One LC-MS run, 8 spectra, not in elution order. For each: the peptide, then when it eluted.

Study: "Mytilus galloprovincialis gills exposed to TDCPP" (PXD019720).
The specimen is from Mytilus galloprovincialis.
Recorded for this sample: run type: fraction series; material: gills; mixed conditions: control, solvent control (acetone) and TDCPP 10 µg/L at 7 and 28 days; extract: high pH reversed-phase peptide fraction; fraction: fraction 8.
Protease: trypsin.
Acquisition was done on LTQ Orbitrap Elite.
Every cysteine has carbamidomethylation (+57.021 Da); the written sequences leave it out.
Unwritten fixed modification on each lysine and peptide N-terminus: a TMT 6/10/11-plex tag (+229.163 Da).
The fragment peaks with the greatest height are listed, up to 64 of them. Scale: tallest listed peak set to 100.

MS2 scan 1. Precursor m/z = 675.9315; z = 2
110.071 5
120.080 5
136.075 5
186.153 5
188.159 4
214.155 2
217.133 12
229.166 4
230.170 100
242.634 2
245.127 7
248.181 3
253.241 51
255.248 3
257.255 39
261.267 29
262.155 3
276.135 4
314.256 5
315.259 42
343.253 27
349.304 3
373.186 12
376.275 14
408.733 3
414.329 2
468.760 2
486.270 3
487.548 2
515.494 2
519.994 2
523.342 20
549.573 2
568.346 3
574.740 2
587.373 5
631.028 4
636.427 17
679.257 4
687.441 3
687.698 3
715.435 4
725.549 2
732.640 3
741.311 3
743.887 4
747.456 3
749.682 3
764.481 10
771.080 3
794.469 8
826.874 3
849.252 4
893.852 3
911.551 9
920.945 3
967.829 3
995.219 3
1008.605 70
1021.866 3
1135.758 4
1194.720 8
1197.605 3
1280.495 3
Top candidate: IPFQLFK
Match probability: 0.99
Assigned peaks:
120.080,imm F
230.170,tag ion
315.259,a(1)
343.253,b(1)
373.186,PFQ internal
376.275,y(1)
486.270,PFQL internal
523.342,y(2)
587.373,b(3)
636.427,y(3)
687.441,a(4)
715.435,b(4)
747.456,y(4)-NH3
764.481,y(4)
911.551,y(5)
1008.605,y(6)
Elution time: 180.8 minutes

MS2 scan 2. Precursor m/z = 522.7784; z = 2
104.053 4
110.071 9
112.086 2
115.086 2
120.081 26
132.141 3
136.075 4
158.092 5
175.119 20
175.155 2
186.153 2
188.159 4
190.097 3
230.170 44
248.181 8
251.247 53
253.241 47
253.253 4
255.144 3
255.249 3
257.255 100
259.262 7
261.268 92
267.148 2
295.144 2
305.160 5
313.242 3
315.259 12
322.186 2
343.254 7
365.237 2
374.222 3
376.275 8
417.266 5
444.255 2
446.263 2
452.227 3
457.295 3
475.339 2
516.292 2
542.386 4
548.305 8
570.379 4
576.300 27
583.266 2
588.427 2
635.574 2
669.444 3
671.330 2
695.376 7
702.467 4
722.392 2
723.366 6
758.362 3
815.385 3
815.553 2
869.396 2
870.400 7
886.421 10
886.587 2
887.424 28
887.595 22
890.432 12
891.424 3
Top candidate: GSAMFFR
Match probability: 0.98
Assigned peaks:
104.053,imm M
112.086,imm R-NH3
120.081,imm F
158.092,y(1)-NH3
175.119,y(1)
230.170,tag ion
305.160,y(2)-NH3
322.186,y(2)
374.222,b(2)
417.266,a(3)
452.227,y(3)-NH3
548.305,a(4)
576.300,b(4)
583.266,y(4)-NH3
671.330,y(5)
695.376,a(5)
723.366,b(5)
758.362,y(6)
Elution time: 104.7 minutes

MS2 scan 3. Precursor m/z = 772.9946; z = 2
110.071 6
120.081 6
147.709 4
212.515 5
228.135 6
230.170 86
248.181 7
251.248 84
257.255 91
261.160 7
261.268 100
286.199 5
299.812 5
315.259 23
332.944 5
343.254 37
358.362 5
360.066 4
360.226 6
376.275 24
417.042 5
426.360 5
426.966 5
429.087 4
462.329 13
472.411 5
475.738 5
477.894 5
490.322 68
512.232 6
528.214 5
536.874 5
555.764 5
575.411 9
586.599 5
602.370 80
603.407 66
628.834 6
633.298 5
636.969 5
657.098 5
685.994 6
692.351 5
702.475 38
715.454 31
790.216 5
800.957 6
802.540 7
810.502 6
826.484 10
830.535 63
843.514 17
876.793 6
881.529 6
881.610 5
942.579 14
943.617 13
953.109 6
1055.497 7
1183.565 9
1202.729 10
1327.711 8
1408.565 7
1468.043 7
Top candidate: LFLVQLPEK
Match probability: 0.99
Assigned peaks:
120.081,imm F
228.135,VQ internal
230.170,tag ion
261.160,FL internal
315.259,a(1)
343.254,b(1)
360.226,FLV internal
376.275,y(1)
462.329,a(2)
490.322,b(2)
575.411,a(3)
602.370,y(3)
603.407,b(3)
702.475,b(4)
715.454,y(4)
802.540,a(5)
826.484,y(5)-NH3
830.535,b(5)
843.514,y(5)
942.579,y(6)
943.617,b(6)
1202.729,y(8)
Elution time: 180.7 minutes

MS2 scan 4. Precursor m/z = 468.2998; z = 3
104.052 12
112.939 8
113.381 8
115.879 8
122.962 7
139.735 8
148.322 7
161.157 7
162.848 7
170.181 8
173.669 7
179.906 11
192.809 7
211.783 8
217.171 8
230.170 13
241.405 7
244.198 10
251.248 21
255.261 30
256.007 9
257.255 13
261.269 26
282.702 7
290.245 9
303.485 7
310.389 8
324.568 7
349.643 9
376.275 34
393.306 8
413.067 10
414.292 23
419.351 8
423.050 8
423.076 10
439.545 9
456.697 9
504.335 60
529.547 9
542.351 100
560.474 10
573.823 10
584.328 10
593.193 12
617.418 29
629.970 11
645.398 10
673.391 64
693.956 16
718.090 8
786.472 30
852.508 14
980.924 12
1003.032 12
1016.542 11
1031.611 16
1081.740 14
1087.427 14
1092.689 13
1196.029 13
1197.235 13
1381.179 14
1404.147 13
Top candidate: ALQMLIQK
Match probability: 0.98
Assigned peaks:
104.052,imm M
230.170,tag ion
376.275,y(1)
414.292,b(2)
504.335,y(2)
542.351,b(3)
617.418,y(3)
645.398,a(4)
673.391,b(4)
786.472,b(5)
Elution time: 147.4 minutes

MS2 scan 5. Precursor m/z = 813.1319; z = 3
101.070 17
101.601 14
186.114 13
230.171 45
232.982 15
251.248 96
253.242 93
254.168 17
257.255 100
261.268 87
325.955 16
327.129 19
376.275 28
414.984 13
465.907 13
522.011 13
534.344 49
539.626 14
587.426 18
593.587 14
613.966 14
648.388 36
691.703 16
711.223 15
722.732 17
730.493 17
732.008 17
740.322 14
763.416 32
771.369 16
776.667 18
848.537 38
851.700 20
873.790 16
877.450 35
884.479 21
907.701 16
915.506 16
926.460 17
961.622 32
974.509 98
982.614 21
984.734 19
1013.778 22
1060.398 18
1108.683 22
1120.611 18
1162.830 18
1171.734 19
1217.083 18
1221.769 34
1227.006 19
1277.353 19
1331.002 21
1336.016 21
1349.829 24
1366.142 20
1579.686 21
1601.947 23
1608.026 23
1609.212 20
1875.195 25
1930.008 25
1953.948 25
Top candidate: KFNLFLQNPNDNGTK
Match probability: 0.99
Assigned peaks:
101.070,imm Q
230.171,tag ion
327.129,PND internal
376.275,y(1)
534.344,y(3)
587.426,b(1)
648.388,y(4)
763.416,y(5)
848.537,b(3)
877.450,y(6)
961.622,b(4)
974.509,y(7)
1108.683,b(5)
1221.769,b(6)
1349.829,b(7)
Elution time: 136.3 minutes

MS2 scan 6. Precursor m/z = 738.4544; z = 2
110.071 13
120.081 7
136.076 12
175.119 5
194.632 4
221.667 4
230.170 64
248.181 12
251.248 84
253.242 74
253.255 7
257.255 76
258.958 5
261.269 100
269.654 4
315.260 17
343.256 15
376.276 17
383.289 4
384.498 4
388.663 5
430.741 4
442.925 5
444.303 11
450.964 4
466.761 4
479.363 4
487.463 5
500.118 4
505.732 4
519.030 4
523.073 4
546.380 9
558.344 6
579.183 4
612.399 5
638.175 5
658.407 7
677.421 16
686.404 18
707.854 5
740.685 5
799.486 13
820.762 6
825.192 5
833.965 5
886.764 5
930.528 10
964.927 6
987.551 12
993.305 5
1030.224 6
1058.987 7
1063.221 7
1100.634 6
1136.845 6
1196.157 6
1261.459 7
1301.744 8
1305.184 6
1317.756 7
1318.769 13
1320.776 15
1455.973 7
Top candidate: ITNQLMGLK
Match probability: 0.99
Assigned peaks:
230.170,tag ion
315.260,a(1)
343.256,b(1)
376.276,y(1)
444.303,b(2)
546.380,y(3)
558.344,b(3)
658.407,a(4)
677.421,y(4)
686.404,b(4)
799.486,b(5)
930.528,b(6)
987.551,b(7)
1100.634,b(8)
Elution time: 140.8 minutes

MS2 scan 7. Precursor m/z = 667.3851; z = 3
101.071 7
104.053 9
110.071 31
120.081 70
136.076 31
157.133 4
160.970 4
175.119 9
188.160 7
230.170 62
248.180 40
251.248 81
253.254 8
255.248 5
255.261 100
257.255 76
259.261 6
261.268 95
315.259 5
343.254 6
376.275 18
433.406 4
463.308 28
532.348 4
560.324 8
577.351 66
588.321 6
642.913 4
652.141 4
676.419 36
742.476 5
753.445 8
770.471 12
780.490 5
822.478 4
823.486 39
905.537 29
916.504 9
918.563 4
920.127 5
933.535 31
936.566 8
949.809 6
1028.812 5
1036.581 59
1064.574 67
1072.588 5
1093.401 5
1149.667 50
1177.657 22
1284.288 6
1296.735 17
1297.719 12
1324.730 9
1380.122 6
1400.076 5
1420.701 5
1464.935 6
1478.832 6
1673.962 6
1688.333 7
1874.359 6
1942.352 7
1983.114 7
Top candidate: RPLSSYMIFVNSK
Match probability: 0.99
Assigned peaks:
104.053,imm M
120.081,imm F
136.076,imm Y
230.170,tag ion
376.275,y(1)
463.308,y(2)
560.324,y(3)-NH3
577.351,y(3)
676.419,y(4)
742.476,a(5)
753.445,b(5)-NH3
770.471,b(5)
823.486,y(5)
905.537,a(6)
916.504,b(6)-NH3
918.563,y(6)-H2O
933.535,b(6)
936.566,y(6)
1036.581,a(7)
1064.574,b(7)
1149.667,a(8)
1177.657,b(8)
1296.735,a(9)
1324.730,b(9)
Elution time: 141.1 minutes

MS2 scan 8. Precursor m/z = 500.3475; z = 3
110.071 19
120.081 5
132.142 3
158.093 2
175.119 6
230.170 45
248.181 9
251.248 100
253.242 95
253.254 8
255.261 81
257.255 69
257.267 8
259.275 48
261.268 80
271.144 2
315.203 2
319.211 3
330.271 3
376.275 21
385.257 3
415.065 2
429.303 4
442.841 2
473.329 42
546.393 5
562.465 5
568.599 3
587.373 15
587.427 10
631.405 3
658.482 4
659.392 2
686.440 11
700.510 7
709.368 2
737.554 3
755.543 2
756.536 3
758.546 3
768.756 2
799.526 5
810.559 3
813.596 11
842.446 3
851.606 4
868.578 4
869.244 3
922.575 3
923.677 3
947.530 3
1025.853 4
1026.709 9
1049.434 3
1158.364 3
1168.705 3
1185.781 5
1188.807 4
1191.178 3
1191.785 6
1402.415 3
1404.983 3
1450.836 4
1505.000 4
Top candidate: KLLVNPK
Match probability: 0.98
Assigned peaks:
230.170,tag ion
376.275,y(1)
473.329,y(2)
587.373,y(3)
587.427,b(1)
686.440,y(4)
700.510,b(2)
799.526,y(5)
813.596,b(3)
1026.709,b(5)
Elution time: 89.4 minutes